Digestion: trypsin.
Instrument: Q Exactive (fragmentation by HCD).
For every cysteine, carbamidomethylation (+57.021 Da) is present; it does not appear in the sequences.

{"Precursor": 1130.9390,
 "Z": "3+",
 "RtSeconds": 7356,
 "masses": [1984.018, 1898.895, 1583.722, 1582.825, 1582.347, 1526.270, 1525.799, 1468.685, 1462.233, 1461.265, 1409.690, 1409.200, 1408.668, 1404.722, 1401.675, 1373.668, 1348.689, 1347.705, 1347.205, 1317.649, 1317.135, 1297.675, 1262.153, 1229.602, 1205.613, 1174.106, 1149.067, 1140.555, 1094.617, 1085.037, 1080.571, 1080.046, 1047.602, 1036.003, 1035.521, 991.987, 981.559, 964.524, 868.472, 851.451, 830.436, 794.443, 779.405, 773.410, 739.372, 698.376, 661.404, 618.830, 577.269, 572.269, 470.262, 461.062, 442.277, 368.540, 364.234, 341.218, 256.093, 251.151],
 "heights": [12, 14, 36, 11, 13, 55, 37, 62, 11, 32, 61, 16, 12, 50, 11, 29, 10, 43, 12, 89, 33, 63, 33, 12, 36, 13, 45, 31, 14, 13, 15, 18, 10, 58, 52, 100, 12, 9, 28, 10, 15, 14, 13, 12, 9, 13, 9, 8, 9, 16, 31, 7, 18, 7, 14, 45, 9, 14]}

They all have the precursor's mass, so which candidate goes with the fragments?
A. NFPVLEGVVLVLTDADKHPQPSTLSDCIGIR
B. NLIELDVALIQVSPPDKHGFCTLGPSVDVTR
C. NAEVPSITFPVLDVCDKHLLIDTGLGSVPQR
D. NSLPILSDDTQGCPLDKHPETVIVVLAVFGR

The answer is B, NLIELDVALIQVSPPDKHGFCTLGPSVDVTR.

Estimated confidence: strong, 90%
Peak assignments:
341.218	b3
470.262	b4
698.376	b6
773.410	y7
830.436	y8
851.451	b8-NH3
868.472	b8
964.524	b9-NH3
981.559	b9
991.987	y18 2+
1035.521	y19 2+
1085.037	y20 2+
1140.555	y21-NH3 2+
1149.067	y21 2+
1174.106	b21 2+
1205.613	y22 2+
1262.153	y23 2+
1297.675	y24 2+
1347.205	y25 2+
1404.722	y26 2+
1408.668	y13
1461.265	y27 2+
1525.799	y28 2+
1582.347	y29 2+